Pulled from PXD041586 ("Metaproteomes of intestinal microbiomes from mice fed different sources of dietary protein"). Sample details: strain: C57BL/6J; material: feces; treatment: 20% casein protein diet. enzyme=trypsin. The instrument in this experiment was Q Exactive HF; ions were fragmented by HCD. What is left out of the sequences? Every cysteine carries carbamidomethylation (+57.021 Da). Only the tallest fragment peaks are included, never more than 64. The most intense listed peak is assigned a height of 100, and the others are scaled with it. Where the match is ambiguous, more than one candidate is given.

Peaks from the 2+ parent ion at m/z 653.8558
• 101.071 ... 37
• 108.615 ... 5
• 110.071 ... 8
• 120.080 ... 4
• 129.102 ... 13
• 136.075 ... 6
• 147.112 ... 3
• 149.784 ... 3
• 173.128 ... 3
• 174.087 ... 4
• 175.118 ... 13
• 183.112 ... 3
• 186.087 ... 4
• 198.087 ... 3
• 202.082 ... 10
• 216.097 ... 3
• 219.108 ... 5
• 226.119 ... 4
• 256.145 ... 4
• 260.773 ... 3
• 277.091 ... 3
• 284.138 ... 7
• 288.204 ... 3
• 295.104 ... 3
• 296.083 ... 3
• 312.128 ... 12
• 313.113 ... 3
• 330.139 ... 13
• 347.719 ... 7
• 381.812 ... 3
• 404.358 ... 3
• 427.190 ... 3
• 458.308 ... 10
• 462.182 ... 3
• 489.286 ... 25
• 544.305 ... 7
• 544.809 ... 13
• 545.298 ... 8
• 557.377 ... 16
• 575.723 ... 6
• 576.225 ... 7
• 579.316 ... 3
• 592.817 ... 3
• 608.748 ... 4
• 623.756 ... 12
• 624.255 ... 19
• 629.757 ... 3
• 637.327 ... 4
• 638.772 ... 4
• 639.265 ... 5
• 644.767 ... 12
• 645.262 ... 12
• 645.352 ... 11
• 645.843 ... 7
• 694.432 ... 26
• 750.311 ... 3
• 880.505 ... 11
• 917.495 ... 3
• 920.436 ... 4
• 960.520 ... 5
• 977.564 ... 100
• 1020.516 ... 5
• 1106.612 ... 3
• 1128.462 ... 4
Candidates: {"NSQPWHVAVLR": "99%"}
Mods: none
Formula: C59H91N19O15
Explained intensity: 61%
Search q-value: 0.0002
Residues the ladder does not order: N1-S2
Fragment annotation:
977.56,y8
101.07,immonium Q
694.43,y6
489.29,y8^2+
557.38,y5
544.81,y9-NH3^2+
175.12,y1
330.14,b3
312.13,b3-H2O
880.51,y7
202.08,b2
458.31,y4
110.07,immonium H
284.14,internal PW
347.72,y6^2+
226.12,internal QP
256.15,internal PW-CO
174.09,a2
920.44,b8
288.20,y2
313.11,b3-NH3
427.19,b4
216.10,internal SQ
198.09,internal SQ-H2O